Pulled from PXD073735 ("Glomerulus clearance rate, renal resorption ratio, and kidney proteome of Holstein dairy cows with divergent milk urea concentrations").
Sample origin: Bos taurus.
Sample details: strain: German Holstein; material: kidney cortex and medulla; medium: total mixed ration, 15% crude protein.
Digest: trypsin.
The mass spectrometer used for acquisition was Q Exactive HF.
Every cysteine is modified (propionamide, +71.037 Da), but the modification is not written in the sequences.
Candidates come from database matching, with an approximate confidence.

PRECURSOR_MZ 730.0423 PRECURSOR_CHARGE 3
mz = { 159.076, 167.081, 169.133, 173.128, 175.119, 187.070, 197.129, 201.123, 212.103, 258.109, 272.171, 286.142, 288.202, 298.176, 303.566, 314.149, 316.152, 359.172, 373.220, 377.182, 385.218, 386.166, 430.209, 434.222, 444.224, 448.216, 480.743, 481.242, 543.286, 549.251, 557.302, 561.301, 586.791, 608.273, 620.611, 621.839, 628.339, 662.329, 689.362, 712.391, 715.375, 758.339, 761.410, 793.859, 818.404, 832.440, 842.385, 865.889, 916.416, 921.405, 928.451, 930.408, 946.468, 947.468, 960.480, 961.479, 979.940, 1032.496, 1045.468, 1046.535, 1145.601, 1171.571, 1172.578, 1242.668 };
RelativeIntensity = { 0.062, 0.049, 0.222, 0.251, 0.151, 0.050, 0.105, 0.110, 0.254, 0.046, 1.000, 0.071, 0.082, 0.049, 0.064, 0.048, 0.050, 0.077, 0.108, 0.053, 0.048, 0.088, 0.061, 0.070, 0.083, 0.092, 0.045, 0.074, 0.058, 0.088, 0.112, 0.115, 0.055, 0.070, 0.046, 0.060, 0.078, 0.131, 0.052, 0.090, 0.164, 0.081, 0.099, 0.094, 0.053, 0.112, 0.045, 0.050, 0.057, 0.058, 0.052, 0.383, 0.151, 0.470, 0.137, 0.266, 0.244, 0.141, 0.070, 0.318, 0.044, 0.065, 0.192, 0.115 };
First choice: ASAFALQEQPVVN(deam)AVIDDATK
Confidence: 99%
Elemental formula: C96H154N24O34; Monoisotopic mass: 2187.1059 Da; Bond coverage: 15 of 20; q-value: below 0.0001; Source protein: Dihydrolipoyllysine-residue succinyltransferase component of 2-oxoglutarate dehydrogenase complex, mitochondrial (DLST, P11179); Protein positions: 289-309; Neutral mass: 2187.105 Da; Order taken from the database: A1-S2, A3-F4, D18-K21
Annotation: b2 (159.076) | b3-H2O (212.103) | b4-H2O (359.172) | b4 (377.182) | int(QEQ) (386.166) | b5-H2O (430.209) | y4 (434.222) | b5 (448.216) | b6-H2O (543.286) | y5 (549.251) | b6 (561.301) | y12++ (621.839) | y6 (662.329) | b7 (689.362) | y7 (761.410) | b8 (818.404) | y8 (832.440) | b9-H2O (928.451) | b9 (946.468) | y9 (947.468) | y10 (1046.535) | y11 (1145.601) | y12 (1242.668)